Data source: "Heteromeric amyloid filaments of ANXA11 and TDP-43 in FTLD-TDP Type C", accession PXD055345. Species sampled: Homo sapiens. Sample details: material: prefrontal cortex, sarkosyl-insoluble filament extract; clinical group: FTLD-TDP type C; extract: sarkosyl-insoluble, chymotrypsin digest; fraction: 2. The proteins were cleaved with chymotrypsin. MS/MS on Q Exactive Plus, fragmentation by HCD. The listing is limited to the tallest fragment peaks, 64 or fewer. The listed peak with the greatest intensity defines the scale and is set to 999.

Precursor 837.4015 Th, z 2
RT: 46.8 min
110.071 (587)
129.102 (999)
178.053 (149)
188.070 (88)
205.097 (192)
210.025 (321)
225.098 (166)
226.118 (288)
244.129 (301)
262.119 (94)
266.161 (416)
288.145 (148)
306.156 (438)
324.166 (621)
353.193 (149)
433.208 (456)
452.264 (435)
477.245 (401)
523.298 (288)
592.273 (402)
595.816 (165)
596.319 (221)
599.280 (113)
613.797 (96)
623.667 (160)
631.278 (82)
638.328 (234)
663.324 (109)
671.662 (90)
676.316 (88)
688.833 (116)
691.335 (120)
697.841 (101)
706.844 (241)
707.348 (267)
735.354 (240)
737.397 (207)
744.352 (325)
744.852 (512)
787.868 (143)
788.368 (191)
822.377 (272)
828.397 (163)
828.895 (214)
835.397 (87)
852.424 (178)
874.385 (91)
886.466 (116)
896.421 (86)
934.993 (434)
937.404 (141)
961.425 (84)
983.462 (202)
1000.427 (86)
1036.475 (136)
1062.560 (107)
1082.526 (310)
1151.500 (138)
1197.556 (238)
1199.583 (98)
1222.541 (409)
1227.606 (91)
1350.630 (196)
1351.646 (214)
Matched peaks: 324.166 = b3 | 110.071 = imm(H) | 744.852 = y13++ 13C | 306.156 = b3-H2O | 452.264 = b4 | 266.161 = int HK | 1222.541 = y11 | 592.273 = y5 | 477.245 = y4 | 744.352 = y13++ | 1082.526 = b10 | 244.129 = int DK | 523.298 = b5 | 822.377 = y7 | 707.348 = b13++ 13C | 706.844 = b13++ | 735.354 = b14++ | 1197.556 = b11 | 638.328 = b6 | 828.895 = precursor-NH3++ | 737.397 = b7 | 983.462 = b9 | 1350.630 = y12 | 205.097 = y1 | 788.368 = y14++ 13C | 852.424 = b8 | 225.098 = int SH | 828.397 = precursor-H2O++ | 353.193 = int SHK | 787.868 = y14++ | 937.404 = y8 | 1151.500 = y10 | 1036.475 = y9 | 691.335 = y6 | 599.280 = b11++ | 663.324 = b12++ | 697.841 = b13-H2O++ | 262.119 = y2 | 835.397 = b8-NH3
Peptide candidates:
1. VSHKADVDMVDKSGW, 0.99
Molecular formula: C72H112N20O24S
Calculated monoisotopic mass: 1672.7879 Da
Error: +0.3 ppm
Explained intensity: 67%
Species: Homo sapiens
Precursor neutral mass: 1672.788 Da
Order not fixed by the main ion series: none